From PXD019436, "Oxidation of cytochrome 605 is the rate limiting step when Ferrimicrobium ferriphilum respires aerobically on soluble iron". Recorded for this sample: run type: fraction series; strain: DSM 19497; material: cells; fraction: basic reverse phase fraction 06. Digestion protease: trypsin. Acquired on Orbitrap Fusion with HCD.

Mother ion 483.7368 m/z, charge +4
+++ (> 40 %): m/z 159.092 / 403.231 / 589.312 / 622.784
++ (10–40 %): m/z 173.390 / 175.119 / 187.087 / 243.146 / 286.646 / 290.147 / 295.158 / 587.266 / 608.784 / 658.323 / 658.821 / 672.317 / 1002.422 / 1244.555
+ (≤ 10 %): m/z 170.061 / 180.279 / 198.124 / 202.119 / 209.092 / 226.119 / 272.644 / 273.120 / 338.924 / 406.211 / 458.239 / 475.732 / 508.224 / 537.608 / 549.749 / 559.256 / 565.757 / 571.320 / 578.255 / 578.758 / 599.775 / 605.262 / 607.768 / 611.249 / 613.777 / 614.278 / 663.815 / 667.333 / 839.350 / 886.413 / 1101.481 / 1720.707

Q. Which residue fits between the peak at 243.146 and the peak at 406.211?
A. Spacing 163.065 -> tyrosine (Y), residue mass 163.063.

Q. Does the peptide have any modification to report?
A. No.

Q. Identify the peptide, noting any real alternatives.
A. NKYEVDHETGAVWLDR
Reliability: 0.99

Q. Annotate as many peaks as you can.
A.
159.09 immonium W
175.12 y1
202.12 y3²⁺
226.12 b2-NH3
243.15 b2
273.12 y2-NH3
286.65 y4-NH3²⁺
290.15 y2
295.16 y4²⁺
403.23 y3
406.21 b3
508.22 b8²⁺
549.75 b9-H2O²⁺
578.26 b10-H2O²⁺
578.76 b10-NH3²⁺
587.27 b10²⁺
589.31 y4
613.78 b11-H2O²⁺
614.28 b11-NH3²⁺
622.78 b11²⁺
672.32 b12²⁺
886.41 b7
1244.56 b11

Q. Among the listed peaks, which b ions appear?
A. b2, b3, b7, b8, b10, b11 and b12.